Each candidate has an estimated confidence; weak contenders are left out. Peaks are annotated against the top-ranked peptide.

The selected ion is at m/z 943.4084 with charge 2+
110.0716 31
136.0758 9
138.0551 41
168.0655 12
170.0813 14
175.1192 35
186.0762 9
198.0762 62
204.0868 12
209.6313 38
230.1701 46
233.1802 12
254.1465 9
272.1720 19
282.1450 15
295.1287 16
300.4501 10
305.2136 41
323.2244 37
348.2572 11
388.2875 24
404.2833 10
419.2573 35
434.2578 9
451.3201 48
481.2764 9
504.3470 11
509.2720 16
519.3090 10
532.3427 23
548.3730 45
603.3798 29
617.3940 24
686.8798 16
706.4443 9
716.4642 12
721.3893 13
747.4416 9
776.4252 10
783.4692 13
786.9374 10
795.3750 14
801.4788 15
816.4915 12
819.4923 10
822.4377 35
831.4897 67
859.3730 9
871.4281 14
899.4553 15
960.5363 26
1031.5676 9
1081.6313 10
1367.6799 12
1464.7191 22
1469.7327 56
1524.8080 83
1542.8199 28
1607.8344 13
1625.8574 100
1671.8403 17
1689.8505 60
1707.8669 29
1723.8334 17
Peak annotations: b_1 (419.2573), b_2 (532.3427), b_3 (603.3798), b_4 (716.4642), b_5 (831.4897), b_6 (960.5363), b_7 (1031.5676), b_10^2+ (686.8798), b_11-98^2+ (721.3893), a_2 (504.3470), intact tag (305.2136)
Best match: (tmtpro)-NLALDEAGQRS(ph)T(ph)M(ox) (confidence 99%)
Molecular formula: C64[13C]7H123N19[15N]2O32P2S; Monoisotopic mass: 1884.8015 Da; Mass error: +0.4 ppm; Cleavages seen: 8 of 12; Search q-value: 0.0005; From protein: Plasma membrane ascorbate-dependent reductase CYBRD1 (CYBRD1, Q53TN4); Protein's organism: Homo sapiens; Order not shown by the fragments: G8-R10, S11-M13

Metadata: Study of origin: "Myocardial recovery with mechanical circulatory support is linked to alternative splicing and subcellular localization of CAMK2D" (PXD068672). Sample: Homo sapiens. The study looks for molecular signatures of myocardial recovery after left ventricular assist device (LVAD) support in heart failure. Paired pre- and post-LVAD left ventricular samples from responders and non-responders, plus non-failing control hearts, were profiled by TMTpro quantitative proteomics and phosphoproteomics. Enzyme: trypsin. Instrument: Q Exactive HF-X. Fragments with a clear isotope pattern were recalculated as singly charged ions.